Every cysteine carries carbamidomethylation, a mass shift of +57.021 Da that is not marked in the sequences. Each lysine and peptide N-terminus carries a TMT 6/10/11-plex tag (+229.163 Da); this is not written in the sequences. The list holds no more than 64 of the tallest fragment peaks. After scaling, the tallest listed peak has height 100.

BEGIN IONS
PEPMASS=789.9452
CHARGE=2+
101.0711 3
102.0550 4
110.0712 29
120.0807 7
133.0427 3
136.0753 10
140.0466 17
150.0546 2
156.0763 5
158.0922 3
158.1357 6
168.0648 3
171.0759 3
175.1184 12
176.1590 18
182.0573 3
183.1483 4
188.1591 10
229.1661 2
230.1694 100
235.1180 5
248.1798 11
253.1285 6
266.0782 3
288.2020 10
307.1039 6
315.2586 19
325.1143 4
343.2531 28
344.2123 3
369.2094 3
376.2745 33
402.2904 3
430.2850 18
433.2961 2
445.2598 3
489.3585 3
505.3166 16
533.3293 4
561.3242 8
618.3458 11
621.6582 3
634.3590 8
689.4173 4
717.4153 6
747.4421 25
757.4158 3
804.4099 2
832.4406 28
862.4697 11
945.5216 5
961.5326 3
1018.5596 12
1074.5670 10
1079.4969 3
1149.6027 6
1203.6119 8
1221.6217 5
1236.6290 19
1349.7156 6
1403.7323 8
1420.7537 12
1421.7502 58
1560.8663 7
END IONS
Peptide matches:
* LSMGVDLEEK (almost certain, 99%)
Mods: only the fixed ones
Molecular formula: C63[13C]8H121N13[15N]2O22S
Calculated monoisotopic mass: 1577.8740 Da
Precursor error: +1.1 ppm
Intensity explained: 56%
Backbone bonds with an ion: 9 of 9
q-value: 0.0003
Measured neutral mass: 1577.876 Da
Residues the ladder does not order: none
Fragment annotation: 102.06 Imm-E; 230.17 whole tag; 315.26 a1; 343.25 b1; 376.27 y1; 402.29 a2; 430.29 b2; 505.32 y2; 533.33 a3; 561.32 b3; 618.35 b4; 634.36 y3; 689.42 a5; 717.42 b5; 747.44 y4; 832.44 b6; 862.47 y5; 945.52 b7; 961.53 y6; 1018.56 y7; 1074.57 b8; 1149.60 y8; 1203.61 b9; 1236.63 y9

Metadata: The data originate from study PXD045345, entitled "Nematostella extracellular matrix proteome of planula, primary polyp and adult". The specimen is from Nematostella vectensis. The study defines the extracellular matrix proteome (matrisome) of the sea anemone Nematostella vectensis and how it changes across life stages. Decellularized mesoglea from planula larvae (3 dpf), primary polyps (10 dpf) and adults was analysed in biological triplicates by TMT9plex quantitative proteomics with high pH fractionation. Proteolytic enzyme: trypsin. Mass spectrometer used: Q Exactive.